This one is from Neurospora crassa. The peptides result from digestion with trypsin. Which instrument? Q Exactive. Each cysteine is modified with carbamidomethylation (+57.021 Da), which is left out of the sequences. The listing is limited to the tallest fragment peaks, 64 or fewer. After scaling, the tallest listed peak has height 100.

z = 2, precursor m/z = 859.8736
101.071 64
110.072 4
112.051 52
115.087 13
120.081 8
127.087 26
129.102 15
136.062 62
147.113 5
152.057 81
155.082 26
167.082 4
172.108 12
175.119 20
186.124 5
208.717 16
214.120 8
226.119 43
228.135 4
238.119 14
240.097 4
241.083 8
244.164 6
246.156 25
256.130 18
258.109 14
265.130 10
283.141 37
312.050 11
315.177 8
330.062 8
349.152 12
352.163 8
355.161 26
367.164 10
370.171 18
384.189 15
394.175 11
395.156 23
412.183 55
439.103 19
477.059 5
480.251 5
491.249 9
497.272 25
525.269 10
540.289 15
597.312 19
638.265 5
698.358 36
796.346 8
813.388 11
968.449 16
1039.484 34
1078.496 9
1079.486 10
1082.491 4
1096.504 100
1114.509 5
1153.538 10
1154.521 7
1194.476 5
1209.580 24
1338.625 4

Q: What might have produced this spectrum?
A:
#1 GPQEIGPEDTGPQS(+79.97)AR: 99%

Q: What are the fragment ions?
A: 175.119 = y1 | 246.156 = y2 | 638.265 = y5 | 796.346 = y7 | 1194.476 = y11 | 155.082 = b2 | 283.141 = b3 | 412.183 = b4 | 525.269 = b5 | 315.177 = y3-H3PO4 | 540.289 = y5-H3PO4 | 597.312 = y6-H3PO4 | 698.358 = y7-H3PO4 | 813.388 = y8-H3PO4 | 1039.484 = y10-H3PO4 | 1096.504 = y11-H3PO4 | 1209.580 = y12-H3PO4 | 1338.625 = y13-H3PO4 | 265.130 = b3-H2O | 394.175 = b4-H2O | 395.156 = b4-NH3 | 127.087 = a2 | 384.189 = a4 | 497.272 = a5 | 226.119 = int(PQ) | 238.119 = int(TGP-H2O) | 240.097 = int(QE-H2O) | 256.130 = int(TGP) | 258.109 = int(QE) | 355.161 = int(PQE) | 101.071 = imm Q

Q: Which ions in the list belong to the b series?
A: b2, b3, b4 and b5.

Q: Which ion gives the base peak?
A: m/z 1096.504 corresponds to y11-H3PO4, i.e. the last 11 residues (GPEDTGPQSAR), charge 1+ after loss of phosphoric acid.

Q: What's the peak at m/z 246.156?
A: You are looking at y2 at m/z 246.156, which corresponds to the last 2 residues (AR), charge 1+.